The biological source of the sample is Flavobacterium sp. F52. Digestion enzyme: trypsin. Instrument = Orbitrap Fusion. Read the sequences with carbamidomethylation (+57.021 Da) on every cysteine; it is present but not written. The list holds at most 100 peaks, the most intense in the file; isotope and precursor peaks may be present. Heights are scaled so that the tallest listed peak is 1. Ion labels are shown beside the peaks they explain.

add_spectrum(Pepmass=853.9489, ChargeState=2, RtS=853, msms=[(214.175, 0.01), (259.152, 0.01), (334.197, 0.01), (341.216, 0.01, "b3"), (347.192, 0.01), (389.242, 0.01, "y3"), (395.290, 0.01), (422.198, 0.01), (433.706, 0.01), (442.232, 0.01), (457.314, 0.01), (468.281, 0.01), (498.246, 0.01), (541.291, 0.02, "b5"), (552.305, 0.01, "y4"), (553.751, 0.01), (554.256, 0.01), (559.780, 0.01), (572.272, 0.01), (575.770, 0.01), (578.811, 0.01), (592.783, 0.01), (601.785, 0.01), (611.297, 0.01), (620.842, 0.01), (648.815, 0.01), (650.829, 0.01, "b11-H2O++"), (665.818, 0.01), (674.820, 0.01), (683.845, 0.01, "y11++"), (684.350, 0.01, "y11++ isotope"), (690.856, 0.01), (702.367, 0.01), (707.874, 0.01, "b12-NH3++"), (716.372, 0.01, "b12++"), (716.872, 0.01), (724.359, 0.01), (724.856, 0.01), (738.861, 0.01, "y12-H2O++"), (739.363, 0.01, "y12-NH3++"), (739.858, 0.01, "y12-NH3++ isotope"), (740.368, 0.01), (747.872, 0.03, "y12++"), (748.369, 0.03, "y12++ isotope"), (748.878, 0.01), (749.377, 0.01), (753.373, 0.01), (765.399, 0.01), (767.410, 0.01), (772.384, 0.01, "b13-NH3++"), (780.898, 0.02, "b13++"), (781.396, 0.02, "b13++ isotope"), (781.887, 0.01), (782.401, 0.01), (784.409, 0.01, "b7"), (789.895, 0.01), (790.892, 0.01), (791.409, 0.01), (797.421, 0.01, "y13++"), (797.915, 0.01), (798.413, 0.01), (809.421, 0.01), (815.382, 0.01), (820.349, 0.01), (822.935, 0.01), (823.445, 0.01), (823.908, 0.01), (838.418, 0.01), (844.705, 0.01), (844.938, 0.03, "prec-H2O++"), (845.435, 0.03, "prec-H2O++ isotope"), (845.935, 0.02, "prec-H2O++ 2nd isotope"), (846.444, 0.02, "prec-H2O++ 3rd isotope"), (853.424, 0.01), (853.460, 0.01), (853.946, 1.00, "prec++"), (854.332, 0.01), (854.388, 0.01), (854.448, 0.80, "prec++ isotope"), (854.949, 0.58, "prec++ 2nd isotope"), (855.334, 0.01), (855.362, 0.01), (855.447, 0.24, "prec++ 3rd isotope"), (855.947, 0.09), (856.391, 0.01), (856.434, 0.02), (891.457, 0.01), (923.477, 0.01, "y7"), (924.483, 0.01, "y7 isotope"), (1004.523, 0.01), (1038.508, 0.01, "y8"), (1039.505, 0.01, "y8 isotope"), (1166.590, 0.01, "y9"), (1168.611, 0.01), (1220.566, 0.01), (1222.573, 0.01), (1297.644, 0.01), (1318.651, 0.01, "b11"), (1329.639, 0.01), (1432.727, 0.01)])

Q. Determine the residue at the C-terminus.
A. Lysine (K).

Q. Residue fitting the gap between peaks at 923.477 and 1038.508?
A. gap=115.031; residue=aspartate (D); residue mass=115.027

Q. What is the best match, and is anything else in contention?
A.
1. LVQAEKDKNEYLEK (very high, 99%)

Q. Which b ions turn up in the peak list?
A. b3, b5, b7, b11, b12 and b13.

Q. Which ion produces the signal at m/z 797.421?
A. The peak at m/z 797.421 is the ion y13++, which here means the last 13 residues (VQAEKDKNEYLEK), charge 2+.